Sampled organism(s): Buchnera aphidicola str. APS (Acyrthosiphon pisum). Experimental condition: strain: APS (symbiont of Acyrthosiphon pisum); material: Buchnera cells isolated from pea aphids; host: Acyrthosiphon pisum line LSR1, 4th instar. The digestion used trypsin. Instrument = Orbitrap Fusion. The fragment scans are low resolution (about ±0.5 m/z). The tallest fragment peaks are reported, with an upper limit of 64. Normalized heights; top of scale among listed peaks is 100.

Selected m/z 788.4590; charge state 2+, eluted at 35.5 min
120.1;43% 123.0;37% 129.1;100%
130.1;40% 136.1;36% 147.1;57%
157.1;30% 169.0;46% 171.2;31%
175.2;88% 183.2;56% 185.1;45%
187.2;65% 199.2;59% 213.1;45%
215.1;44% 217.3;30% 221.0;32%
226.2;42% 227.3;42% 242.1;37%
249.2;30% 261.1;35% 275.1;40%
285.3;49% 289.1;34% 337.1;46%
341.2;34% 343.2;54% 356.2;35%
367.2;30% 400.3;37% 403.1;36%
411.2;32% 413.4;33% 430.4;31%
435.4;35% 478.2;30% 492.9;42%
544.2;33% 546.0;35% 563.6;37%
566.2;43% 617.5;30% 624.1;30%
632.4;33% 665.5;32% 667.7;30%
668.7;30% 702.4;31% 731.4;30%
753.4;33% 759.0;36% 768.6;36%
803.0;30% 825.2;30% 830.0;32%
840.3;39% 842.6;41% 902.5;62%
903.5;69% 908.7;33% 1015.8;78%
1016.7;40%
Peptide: YGVQIIGATVDAIKK (0.90)
Formula: C72H122N18O21
Precursor mass error: +0.2 ppm
Share of listed intensity explained: 15%
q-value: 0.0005
Protein match: Carbamoyl phosphate synthase large chain (carB, P57244)
Precursor neutral mass: 1574.903 Da
Peak annotations:
120.1;43% [?] 123.0;37% [?] 129.1;100% [y1-H2O]
130.1;40% [?] 136.1;36% [?] 147.1;57% [y1]
157.1;30% [?] 169.0;46% [?] 171.2;31% [?]
175.2;88% [?] 183.2;56% [?] 185.1;45% [?]
187.2;65% [?] 199.2;59% [?] 213.1;45% [?]
215.1;44% [?] 217.3;30% [?] 221.0;32% [b2]
226.2;42% [?] 227.3;42% [?] 242.1;37% [?]
249.2;30% [?] 261.1;35% [?] 275.1;40% [y2]
285.3;49% [?] 289.1;34% [?] 337.1;46% [?]
341.2;34% [?] 343.2;54% [?] 356.2;35% [?]
367.2;30% [?] 400.3;37% [?] 403.1;36% [?]
411.2;32% [?] 413.4;33% [?] 430.4;31% [?]
435.4;35% [?] 478.2;30% [?] 492.9;42% [?]
544.2;33% [?] 546.0;35% [?] 563.6;37% [?]
566.2;43% [?] 617.5;30% [?] 624.1;30% [?]
632.4;33% [?] 665.5;32% [?] 667.7;30% [?]
668.7;30% [?] 702.4;31% [?] 731.4;30% [b7]
753.4;33% [?] 759.0;36% [?] 768.6;36% [?]
803.0;30% [?] 825.2;30% [?] 830.0;32% [?]
840.3;39% [?] 842.6;41% [?] 902.5;62% [y9]
903.5;69% [b9] 908.7;33% [?] 1015.8;78% [?]
1016.7;40% [?]